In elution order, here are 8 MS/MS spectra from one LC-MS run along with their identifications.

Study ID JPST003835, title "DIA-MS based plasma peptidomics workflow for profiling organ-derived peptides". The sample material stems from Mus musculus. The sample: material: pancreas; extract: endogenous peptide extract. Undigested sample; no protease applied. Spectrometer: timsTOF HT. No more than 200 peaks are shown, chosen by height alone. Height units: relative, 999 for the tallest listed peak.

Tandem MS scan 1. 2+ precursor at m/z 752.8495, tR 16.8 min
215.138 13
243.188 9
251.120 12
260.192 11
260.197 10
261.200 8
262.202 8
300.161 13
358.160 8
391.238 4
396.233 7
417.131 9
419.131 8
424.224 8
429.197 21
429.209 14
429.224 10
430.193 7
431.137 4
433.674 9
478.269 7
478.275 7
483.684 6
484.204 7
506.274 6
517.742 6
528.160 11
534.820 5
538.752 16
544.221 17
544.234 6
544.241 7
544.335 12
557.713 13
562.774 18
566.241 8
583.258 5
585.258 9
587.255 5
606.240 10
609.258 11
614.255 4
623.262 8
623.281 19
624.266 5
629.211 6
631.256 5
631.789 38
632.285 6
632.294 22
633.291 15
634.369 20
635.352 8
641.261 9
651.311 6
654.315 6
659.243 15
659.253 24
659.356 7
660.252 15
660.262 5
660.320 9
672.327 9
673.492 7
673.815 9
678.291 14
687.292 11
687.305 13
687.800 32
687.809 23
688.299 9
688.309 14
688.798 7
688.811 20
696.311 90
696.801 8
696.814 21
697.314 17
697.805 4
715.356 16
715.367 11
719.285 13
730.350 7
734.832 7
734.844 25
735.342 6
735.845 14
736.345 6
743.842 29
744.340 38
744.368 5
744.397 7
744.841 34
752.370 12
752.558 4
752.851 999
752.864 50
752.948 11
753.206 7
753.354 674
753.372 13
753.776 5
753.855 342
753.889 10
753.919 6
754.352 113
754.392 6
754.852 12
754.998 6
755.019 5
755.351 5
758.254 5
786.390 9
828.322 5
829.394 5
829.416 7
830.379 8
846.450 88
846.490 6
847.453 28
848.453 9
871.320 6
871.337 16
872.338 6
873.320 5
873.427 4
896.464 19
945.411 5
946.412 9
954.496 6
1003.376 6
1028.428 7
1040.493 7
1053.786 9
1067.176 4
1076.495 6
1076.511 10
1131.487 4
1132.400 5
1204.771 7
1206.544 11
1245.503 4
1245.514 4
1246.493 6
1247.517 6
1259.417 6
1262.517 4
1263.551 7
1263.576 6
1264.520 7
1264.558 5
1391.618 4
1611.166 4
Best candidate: LEGEDDPDRSMKL
Est. probability: 0.99
Modified residues: none | Monoisotopic mass: 1503.6875 Da | Precursor error: -2.0 ppm | Bonds covered: 11 of 12 | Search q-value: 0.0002
Ion assignments:
mz,ion
260.197,y2 +KL
391.238,y3 +M
478.269,y4 +S
634.369,y5 +R
846.450,y7 +PD
1076.511,y9 +DD
538.752,y9++
631.789,y11++ +GE
1391.618,y12 +E
696.311,y12++
300.161,b3 +LEG
429.197,b4 +E
544.221,b5 +D
659.253,b6 +D
871.337,b8 +PD
1245.503,b11 +RSM
623.262,b11++
687.305,b12++ +K
829.416,y7-NH3
623.281,y11-NH3++
687.800,y12-NH3++
614.255,b11-H2O++
678.291,b12-H2O++
215.138,a2
631.256,a6
743.842,precursor-H2O++
744.340,precursor-NH3++
752.851,precursor++
715.356,int PDRSMK
632.285,y11++ M+1
632.294,y11++ M+1
660.252,b6 M+1
660.262,b6 M+1
688.299,y12-NH3++ M+1
688.798,y12-NH3++ M+2
696.814,y12++ M+1
697.314,y12++ M+2
744.841,precursor-NH3++ M+1
847.453,y7 M+1
848.453,y7 M+2
872.338,b8 M+1

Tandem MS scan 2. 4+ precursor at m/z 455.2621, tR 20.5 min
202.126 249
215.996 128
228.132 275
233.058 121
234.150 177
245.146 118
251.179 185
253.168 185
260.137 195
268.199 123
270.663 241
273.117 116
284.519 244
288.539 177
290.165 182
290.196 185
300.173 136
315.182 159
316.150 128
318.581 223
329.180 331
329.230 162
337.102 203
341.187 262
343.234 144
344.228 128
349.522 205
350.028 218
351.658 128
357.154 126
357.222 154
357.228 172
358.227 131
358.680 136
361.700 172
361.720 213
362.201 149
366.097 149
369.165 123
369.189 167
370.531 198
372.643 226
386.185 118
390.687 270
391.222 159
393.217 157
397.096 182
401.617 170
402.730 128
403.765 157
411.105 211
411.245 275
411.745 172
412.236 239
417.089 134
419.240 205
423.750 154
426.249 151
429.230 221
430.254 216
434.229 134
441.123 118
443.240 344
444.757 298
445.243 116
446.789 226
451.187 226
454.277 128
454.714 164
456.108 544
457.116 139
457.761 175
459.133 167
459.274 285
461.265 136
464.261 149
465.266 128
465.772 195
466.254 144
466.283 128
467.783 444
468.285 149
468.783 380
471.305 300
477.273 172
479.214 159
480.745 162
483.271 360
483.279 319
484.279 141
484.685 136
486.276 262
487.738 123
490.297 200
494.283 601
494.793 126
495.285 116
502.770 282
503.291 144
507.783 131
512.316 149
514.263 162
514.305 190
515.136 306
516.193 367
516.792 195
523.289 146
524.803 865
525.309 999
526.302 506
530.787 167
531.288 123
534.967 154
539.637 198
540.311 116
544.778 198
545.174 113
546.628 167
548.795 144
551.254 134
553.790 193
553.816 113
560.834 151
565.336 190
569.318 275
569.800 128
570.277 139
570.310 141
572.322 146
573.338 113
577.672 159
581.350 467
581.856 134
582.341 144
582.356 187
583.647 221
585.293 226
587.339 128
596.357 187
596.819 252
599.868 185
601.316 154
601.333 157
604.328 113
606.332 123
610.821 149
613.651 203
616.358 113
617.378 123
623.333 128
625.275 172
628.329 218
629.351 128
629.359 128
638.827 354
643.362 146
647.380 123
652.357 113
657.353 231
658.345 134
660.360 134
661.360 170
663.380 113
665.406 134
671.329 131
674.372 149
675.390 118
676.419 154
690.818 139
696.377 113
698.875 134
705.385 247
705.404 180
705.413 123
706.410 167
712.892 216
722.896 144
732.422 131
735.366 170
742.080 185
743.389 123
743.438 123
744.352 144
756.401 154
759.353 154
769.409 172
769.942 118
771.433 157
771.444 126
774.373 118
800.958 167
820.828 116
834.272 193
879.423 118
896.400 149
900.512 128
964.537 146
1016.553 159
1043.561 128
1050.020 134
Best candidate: SLRHYLNLVTRQRY-[Amidated]
Est. probability: 0.99
Modified residues: amidation on the C-terminus | Monoisotopic mass: 1817.0173 Da | Precursor error: +1.1 ppm | Bonds covered: 8 of 13 | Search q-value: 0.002
Ion assignments:
mz,ion
361.700,y5++
411.245,y6++ +V
467.783,y7++ +L
524.803,y8++ +N
581.350,y9++ +L
577.672,y13+++
357.222,b3 +SLR
494.283,b4 +H
657.353,b5 +Y
329.180,b5++
604.328,y4-NH3
705.385,y5-NH3
402.730,y6-NH3++
459.274,y7-NH3++
722.896,y11-NH3++
800.958,y12-NH3++
434.229,b7-NH3++
540.311,b9-NH3++
732.422,b12-H2O++
329.230,a3
629.351,a5
362.201,y5++ M+1
411.745,y6++ M+1
468.285,y7++ M+1
495.285,b4 M+1
525.309,y8++ M+1
581.856,y9++ M+1
582.356,y9++ M+2

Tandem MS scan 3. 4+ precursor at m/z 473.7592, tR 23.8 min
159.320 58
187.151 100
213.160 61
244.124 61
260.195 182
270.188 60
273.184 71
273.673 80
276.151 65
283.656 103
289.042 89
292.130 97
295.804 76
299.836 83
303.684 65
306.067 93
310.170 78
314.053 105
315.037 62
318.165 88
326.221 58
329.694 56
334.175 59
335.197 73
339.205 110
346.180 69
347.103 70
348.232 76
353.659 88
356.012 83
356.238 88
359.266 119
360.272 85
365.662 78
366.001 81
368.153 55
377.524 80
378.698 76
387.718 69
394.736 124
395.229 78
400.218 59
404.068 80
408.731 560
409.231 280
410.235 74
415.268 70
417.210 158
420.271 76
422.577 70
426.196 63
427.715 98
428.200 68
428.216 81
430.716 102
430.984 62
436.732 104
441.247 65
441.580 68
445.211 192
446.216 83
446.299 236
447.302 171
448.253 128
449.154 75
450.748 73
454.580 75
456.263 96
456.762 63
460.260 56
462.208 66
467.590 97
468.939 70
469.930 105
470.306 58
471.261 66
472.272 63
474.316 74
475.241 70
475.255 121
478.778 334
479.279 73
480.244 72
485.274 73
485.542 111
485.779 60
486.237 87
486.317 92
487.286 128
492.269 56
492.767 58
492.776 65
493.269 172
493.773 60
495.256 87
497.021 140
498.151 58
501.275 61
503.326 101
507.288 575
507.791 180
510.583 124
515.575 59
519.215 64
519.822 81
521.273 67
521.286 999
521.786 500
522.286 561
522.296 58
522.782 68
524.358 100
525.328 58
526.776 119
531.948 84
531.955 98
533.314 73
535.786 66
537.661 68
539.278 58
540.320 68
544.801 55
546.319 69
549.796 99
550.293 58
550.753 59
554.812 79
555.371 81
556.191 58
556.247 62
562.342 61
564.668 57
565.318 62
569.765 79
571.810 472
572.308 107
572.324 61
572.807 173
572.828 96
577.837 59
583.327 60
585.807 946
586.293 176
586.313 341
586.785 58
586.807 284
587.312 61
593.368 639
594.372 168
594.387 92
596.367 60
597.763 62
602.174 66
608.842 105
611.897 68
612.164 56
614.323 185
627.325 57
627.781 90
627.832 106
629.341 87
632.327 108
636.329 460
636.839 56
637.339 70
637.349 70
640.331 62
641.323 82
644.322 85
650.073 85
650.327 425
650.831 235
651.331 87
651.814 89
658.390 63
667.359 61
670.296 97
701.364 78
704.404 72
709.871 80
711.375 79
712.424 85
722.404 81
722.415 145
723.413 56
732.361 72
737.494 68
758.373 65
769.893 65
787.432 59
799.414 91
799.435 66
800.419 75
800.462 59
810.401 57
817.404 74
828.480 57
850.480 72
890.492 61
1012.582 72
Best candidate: TLRMRGTPAGEEFSVLK
Est. probability: 0.90
Modified residues: none | Monoisotopic mass: 1890.9986 Da | Precursor error: +4.8 ppm | Bonds covered: 9 of 16 | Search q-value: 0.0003
Ion assignments:
mz,ion
260.195,y2 +LK
359.266,y3 +V
446.299,y4 +S
593.368,y5 +F
722.404,y6 +E
658.390,b5
329.694,b5++
408.731,b7++ +GT
492.776,b9++ +PA
521.286,b10++ +G
585.807,b11++ +E
650.327,b12++ +E
704.404,y6-H2O
400.218,b7-NH3++
448.253,b8-H2O++
641.323,b12-H2O++
758.373,b14-H2O++
334.175,int FSV
446.216,int MRGT
501.275,int RMRG
409.231,b7++ M+1
521.786,b10++ M+1
522.286,b10++ M+2
522.782,b10++ M+3
586.313,b11++ M+1
594.372,y5 M+1
650.831,b12++ M+1
651.331,b12++ M+2
723.413,y6 M+1

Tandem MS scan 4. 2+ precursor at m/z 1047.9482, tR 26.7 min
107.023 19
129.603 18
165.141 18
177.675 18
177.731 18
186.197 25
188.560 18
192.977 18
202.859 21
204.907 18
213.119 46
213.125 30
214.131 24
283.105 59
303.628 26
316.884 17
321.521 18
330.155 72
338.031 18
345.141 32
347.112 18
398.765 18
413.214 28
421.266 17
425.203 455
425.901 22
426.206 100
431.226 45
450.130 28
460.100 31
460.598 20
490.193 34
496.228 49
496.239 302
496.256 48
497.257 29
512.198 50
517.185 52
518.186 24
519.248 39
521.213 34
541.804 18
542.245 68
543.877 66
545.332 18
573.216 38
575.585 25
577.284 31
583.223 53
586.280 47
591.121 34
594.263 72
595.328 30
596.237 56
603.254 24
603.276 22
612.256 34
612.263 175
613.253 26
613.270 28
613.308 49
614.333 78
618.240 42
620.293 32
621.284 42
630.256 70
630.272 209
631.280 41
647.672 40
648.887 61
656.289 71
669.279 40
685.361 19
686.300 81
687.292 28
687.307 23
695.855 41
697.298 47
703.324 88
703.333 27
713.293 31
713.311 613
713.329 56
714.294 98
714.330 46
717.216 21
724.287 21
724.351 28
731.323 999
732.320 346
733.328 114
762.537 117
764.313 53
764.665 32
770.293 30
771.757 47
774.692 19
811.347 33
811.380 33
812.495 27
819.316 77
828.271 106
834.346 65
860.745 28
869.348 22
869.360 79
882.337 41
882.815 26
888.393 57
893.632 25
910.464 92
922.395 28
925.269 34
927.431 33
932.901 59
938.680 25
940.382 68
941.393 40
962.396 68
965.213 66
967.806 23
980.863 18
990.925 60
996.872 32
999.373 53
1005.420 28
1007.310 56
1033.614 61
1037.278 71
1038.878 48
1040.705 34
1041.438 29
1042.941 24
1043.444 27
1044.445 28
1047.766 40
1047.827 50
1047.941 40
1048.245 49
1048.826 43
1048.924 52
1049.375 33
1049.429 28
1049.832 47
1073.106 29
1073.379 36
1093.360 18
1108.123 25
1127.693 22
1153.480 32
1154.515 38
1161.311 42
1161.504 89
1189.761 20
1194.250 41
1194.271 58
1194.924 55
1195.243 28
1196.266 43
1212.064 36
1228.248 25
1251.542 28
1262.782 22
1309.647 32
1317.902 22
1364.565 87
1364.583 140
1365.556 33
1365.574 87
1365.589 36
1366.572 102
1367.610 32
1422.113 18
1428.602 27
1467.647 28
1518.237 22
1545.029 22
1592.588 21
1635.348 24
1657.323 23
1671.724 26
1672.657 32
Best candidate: GDQDTLTPPEDDSEVAPDPP
Est. probability: 0.90
Modified residues: none | Monoisotopic mass: 2093.8913 Da | Precursor error: -4.5 ppm | Bonds covered: 9 of 19 | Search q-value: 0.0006
Ion assignments:
mz,ion
213.125,y2 +PP
425.203,y4 +PD
496.239,y5 +A
724.351,y7 +EV
811.380,y8 +S
1041.438,y10 +DD
1364.583,y13 +PPE
517.185,b5
630.272,b6 +L
731.323,b7 +T
283.105,b3-H2O
612.263,b6-H2O
713.311,b7-H2O
714.294,b7-NH3
811.347,b8-NH3
703.324,a7
345.141,int QDT
426.206,y4 M+1
518.186,b5 M+1
613.270,b6-H2O M+1
631.280,b6 M+1
732.320,b7 M+1
733.328,b7 M+2
1365.589,y13 M+1

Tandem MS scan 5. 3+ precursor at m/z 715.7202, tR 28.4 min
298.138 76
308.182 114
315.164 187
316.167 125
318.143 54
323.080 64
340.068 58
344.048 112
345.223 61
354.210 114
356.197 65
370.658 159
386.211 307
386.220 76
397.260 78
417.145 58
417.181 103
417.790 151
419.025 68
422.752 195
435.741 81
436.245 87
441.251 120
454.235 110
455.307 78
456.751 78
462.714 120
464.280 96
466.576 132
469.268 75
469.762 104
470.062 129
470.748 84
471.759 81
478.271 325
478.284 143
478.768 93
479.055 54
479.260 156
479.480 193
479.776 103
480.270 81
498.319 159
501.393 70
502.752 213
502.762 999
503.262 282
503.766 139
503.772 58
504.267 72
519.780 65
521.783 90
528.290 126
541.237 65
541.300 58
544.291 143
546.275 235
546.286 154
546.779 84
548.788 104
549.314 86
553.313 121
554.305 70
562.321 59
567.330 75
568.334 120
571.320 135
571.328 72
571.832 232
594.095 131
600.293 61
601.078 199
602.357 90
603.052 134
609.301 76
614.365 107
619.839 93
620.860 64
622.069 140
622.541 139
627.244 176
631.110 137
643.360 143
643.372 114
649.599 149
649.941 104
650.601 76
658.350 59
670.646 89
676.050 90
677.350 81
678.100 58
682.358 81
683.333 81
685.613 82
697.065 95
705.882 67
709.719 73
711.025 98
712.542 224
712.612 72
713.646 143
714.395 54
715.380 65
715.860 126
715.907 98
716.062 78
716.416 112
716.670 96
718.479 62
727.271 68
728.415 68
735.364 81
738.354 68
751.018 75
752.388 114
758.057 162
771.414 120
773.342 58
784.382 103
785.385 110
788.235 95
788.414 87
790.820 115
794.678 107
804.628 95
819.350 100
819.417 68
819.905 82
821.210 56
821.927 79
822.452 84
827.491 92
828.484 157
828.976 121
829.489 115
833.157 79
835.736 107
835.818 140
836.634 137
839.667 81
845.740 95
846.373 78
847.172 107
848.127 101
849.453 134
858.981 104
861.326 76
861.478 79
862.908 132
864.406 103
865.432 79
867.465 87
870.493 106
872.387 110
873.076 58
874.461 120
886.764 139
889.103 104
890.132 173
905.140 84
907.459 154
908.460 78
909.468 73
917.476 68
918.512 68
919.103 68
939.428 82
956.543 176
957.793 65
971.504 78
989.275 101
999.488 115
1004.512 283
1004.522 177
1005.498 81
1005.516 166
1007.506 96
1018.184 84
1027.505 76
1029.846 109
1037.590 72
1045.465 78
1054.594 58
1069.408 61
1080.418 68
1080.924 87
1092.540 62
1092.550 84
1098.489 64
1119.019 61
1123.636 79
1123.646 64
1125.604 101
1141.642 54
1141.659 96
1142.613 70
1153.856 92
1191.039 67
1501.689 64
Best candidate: LAPKGFGGVQVSPPNENVVVH
Est. probability: 0.90
Modified residues: none | Monoisotopic mass: 2144.1378 Da | Precursor error: +0.4 ppm | Bonds covered: 8 of 20 | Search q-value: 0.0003
Ion assignments:
mz,ion
354.210,y3 +VVH
567.330,y5 +NV
907.459,y8 +PNE
454.235,y8++
1004.512,y9 +P
502.762,y9++
546.275,y10++ +S
614.365,b6
728.415,b8 +GG
478.271,b10++ +VQ
1054.594,b11 +V
1141.642,b12 +S
571.320,b12++
619.839,b13++ +P
356.197,b8-NH3++
469.268,b10-H2O++
469.762,b10-NH3++
1037.590,b11-NH3
1123.636,b12-H2O
562.321,b12-H2O++
709.719,precursor-H2O+++
315.164,int QVS
478.768,b10++ M+1
503.262,y9++ M+1
503.766,y9++ M+2
504.267,y9++ M+3
546.779,y10++ M+1
908.460,y8 M+1
909.468,y8 M+2
1005.516,y9 M+1

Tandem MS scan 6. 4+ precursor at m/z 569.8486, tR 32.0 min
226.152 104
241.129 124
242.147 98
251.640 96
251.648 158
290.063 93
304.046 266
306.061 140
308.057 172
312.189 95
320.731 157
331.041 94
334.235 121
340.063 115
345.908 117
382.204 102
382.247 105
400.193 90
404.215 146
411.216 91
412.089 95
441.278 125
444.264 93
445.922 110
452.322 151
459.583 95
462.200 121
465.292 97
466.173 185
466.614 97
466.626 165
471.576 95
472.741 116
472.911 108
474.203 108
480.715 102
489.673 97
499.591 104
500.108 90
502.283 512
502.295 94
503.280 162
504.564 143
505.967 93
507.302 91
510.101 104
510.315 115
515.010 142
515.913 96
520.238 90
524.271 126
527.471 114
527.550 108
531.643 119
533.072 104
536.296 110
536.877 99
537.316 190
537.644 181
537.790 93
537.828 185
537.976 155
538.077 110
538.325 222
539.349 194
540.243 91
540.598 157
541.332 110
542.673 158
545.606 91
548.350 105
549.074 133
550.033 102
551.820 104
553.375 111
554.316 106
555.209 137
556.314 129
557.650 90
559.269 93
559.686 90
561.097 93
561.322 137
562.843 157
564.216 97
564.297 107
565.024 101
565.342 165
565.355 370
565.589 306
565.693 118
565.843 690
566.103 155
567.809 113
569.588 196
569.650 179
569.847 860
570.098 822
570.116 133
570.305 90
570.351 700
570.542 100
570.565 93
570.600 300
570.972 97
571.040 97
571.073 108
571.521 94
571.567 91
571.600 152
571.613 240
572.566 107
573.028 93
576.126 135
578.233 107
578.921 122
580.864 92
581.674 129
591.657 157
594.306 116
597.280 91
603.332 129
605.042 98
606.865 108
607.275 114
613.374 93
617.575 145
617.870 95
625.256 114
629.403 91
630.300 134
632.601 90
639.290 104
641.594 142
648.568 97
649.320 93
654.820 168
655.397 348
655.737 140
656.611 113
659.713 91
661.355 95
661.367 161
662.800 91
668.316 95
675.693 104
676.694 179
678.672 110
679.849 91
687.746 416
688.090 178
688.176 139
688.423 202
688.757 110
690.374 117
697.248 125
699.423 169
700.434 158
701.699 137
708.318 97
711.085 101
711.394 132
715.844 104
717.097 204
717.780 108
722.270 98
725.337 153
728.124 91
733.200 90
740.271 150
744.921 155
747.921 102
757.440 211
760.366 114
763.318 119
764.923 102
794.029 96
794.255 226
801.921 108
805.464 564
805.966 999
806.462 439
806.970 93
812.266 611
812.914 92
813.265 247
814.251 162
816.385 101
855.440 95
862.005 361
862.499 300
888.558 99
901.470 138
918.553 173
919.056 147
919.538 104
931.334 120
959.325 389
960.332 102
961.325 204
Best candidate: KSPKILPDILRKIGNTPMVR
Est. probability: 0.90
Modified residues: none | Monoisotopic mass: 2275.3562 Da | Precursor error: +4.0 ppm | Bonds covered: 9 of 19 | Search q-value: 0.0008
Ion assignments:
mz,ion
502.283,y4
251.648,y4++
603.332,y5 +T
699.423,y12++
466.626,y12+++
805.464,y14++ +PD
537.316,y14+++
862.005,y15++ +L
918.553,y16++ +I
655.397,y17+++ +K
687.746,y18+++ +P
537.828,y19++++ +S
441.278,b4
334.235,b6++ +IL
565.342,precursor-H2O++++
565.589,precursor-NH3++++
569.847,precursor++++
452.322,int PKIL
538.077,y19++++ M+1
538.325,y19++++ M+2
565.843,precursor-NH3++++ M+1
570.098,precursor++++ M+1
570.351,precursor++++ M+2
570.600,precursor++++ M+3
655.737,y17+++ M+1
805.966,y14++ M+1
806.462,y14++ M+2
806.970,y14++ M+3
862.499,y15++ M+1
919.056,y16++ M+1

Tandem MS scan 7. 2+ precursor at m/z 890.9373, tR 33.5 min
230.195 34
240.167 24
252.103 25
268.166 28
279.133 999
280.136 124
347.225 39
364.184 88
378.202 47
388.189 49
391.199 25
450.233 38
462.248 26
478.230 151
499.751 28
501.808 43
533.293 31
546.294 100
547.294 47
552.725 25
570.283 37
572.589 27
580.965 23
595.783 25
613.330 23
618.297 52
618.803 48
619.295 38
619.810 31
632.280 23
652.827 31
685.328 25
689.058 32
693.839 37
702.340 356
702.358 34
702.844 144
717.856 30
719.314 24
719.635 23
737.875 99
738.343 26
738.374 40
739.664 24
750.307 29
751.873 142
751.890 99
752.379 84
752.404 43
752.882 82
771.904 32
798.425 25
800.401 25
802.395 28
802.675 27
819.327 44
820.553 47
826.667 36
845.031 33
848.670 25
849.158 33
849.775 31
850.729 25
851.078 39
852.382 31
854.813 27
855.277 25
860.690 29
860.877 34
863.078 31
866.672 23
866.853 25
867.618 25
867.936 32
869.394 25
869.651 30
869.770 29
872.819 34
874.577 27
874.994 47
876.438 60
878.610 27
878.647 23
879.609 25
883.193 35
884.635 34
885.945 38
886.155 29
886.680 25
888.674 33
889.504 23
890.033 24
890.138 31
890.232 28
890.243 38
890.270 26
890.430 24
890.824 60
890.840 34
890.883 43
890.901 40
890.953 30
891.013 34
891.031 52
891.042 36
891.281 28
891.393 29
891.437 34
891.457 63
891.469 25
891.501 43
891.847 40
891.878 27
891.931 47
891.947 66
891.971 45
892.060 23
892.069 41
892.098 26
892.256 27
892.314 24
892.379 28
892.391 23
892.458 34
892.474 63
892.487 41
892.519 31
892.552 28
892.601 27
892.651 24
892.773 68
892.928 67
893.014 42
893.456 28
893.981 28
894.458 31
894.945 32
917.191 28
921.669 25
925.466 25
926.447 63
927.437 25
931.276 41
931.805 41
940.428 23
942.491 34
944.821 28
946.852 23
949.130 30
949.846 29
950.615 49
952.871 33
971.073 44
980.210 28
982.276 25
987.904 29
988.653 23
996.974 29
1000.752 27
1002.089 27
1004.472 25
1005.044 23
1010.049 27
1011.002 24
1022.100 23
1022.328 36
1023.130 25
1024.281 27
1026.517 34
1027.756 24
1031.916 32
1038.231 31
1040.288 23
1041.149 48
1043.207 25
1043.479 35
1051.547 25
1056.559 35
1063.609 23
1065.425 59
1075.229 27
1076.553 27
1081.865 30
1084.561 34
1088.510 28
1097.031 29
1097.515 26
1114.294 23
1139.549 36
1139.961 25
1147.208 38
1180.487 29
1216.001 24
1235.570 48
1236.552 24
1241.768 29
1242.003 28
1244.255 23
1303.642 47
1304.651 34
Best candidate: SYLNPNNREFPAVPY
Est. probability: 0.90
Modified residues: none | Monoisotopic mass: 1779.8580 Da | Precursor error: +1.1 ppm | Bonds covered: 7 of 14 | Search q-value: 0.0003
Ion assignments:
mz,ion
279.133,y2 +PY
378.202,y3 +V
546.294,y5 +PA
1303.642,y11
364.184,b3 +SYL
478.230,b4 +N
1088.510,b9
1235.570,b10 +F
618.297,b10++
702.340,b12++ +PA
751.873,b13++ +V
800.401,b14++ +P
450.233,a4
268.166,int PAV
391.199,int YLN
280.136,y2 M+1
547.294,y5 M+1
618.803,b10++ M+1
702.844,b12++ M+1
752.379,b13++ M+1
752.882,b13++ M+2
1304.651,y11 M+1

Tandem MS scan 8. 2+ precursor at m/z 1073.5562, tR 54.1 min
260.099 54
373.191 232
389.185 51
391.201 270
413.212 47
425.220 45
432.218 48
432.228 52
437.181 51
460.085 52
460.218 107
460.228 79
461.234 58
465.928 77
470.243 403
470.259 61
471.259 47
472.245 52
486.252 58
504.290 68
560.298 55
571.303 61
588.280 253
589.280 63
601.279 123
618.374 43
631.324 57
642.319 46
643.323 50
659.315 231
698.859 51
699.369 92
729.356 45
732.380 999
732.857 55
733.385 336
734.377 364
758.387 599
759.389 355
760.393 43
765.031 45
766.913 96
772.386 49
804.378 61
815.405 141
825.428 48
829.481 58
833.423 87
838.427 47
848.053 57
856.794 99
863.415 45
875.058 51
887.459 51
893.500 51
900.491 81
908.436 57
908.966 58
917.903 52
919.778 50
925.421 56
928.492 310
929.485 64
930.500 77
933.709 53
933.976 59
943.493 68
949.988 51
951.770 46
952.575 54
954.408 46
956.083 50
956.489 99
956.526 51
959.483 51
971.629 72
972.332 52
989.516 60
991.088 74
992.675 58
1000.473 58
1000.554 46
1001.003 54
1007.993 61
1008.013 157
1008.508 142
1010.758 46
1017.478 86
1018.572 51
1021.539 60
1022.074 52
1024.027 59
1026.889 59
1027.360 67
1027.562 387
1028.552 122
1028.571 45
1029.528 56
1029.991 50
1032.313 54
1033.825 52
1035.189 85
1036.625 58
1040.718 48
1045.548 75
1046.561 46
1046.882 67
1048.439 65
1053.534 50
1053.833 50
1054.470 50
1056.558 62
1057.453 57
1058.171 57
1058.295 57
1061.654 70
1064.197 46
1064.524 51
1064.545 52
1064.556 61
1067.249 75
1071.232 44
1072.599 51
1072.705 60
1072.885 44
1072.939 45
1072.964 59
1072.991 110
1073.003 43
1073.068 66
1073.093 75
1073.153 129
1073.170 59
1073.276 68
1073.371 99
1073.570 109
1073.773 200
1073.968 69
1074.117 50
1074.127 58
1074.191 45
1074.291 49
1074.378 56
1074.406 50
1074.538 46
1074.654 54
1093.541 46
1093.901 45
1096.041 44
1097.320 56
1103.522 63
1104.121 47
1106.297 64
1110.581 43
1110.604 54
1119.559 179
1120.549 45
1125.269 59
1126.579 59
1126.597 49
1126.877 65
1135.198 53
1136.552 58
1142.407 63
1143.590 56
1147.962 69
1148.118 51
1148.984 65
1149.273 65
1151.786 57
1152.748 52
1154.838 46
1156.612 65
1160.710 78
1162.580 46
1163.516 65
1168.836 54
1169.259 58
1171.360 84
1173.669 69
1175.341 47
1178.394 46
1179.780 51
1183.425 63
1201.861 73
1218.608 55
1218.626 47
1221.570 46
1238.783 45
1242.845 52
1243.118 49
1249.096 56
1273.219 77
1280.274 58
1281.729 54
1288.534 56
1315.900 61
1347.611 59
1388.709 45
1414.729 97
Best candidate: AGAPYQAVGLVQGTTPMLQML
Est. probability: 0.99
Modified residues: none | Monoisotopic mass: 2145.0962 Da | Precursor error: +0.8 ppm | Bonds covered: 11 of 20 | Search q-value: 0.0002
Ion assignments:
mz,ion
391.201,y3 +QML
504.290,y4 +L
732.380,y6 +PM
833.423,y7 +T
1119.559,y10 +QGT
1218.608,y11 +V
1388.709,y13 +GL
460.218,b5
588.280,b6 +Q
659.315,b7 +A
758.387,b8 +V
815.405,b9 +G
928.492,b10 +L
1027.562,b11 +V
1414.729,b15
373.191,y3-H2O
432.228,a5
631.324,a7
900.491,a10
1064.556,precursor-H2O++
389.185,int PYQ
470.243,int PMLQ
589.280,b6 M+1
733.385,y6 M+1
759.389,b8 M+1
760.393,b8 M+2
1028.571,b11 M+1